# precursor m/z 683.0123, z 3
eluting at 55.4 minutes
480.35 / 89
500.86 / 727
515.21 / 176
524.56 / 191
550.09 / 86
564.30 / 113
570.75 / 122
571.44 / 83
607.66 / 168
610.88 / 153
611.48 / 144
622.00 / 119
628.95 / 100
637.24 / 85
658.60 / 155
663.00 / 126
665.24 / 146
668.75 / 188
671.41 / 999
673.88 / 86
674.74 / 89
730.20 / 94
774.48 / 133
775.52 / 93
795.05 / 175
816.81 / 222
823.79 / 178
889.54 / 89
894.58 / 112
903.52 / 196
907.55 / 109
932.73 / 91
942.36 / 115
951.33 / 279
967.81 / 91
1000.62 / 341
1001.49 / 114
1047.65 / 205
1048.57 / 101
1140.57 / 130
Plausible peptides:
1) KIAFQTSLGTPEFFDMSK (confidence 0.90)
Chemical formula: C94H143N21O28S
Calculated monoisotopic mass: 2046.0132 Da
Precursor error: +0.9 ppm
Intensity explained: 37%
Backbone bonds with an ion: 6 of 17
Protein match: Uncharacterized protein (Tb09.211.2430, Q38DR3)
Protein positions: 234-251
Taxon: Trypanosoma brucei
Order not shown by the fragments: K1-L8, G9-T10, D15-M16, S17-K18
Fragment ions:
500.86: y8^2
1000.62: y8
951.33: b17^2 or y17-H2O^2
1047.65: b10
903.52: y7
524.56: b10^2
774.48: y6
1001.49: y8 M+1
907.55: b16^2
1048.57: b10 M+1
889.54: b8
480.35: y4

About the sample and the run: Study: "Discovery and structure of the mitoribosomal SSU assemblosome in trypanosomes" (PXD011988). The sample derives from Trypanosoma brucei brucei TREU927. Sample details: strain: TREU927; material: affinity-purified mitoribosomal small subunit assembly intermediate. Proteolytic enzyme: trypsin. Which instrument? LTQ Orbitrap Elite. Fragment masses are of low resolution, good to about 0.5 m/z.